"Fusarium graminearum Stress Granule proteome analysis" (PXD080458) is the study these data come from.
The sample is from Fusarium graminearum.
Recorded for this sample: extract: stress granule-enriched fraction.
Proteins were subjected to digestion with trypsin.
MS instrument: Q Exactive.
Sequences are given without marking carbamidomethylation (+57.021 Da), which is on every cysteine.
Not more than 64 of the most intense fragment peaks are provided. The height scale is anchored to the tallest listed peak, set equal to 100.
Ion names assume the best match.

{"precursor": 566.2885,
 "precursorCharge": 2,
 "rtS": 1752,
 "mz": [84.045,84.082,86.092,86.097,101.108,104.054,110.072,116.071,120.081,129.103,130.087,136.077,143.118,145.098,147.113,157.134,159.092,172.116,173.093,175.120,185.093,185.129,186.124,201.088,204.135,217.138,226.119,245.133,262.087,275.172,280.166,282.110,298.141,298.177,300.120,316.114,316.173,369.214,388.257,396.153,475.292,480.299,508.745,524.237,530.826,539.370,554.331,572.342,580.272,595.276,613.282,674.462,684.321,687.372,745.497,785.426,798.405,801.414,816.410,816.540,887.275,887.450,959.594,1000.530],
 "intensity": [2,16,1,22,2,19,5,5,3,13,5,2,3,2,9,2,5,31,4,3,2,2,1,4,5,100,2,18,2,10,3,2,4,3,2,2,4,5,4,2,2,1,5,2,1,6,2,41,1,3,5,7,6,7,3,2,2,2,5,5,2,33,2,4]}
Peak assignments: 147.113 [y1]; 204.135 [y2]; 275.172 [y3]; 388.257 [y4]; 475.292 [y5]; 572.342 [y6]; 687.372 [y7]; 816.410 [y8]; 887.450 [y9]; 1000.530 [y10]; 245.133 [b2]; 316.173 [b3]; 129.103 [y1-H2O]; 130.087 [y1-NH3]; 186.124 [y2-H2O]; 554.331 [y6-H2O]; 798.405 [y8-H2O]; 217.138 [a2]; 157.134 [internal-IA-CO]; 173.093 [internal-AE-CO]; 185.093 [internal-PS]; 185.129 [internal-IA]; 201.088 [internal-AE]; 280.166 [internal-PSL-H2O]; 282.110 [internal-DPS-H2O]; 298.177 [internal-PSL]; 300.120 [internal-DPS]; 316.114 [internal-AED]; 369.214 [internal-PSLA]; 84.045 [Imm-E-H2O]; 84.082 [Imm-K-NH3]; 86.097 [Imm-L/I]; 101.108 [Imm-K]; 104.054 [Imm-M]
Top candidate: MIAEDPSLAGK, very strong
Mods: none
Explained intensity: 74%
Bonds covered: 10 of 10
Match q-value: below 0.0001
Protein: ATP-dependent RNA helicase (FUG_LOCUS89374, A0A4E9DTW5)
Residues: 467-477
Precursor neutral mass: 1130.562 Da
Residues the ladder does not order: none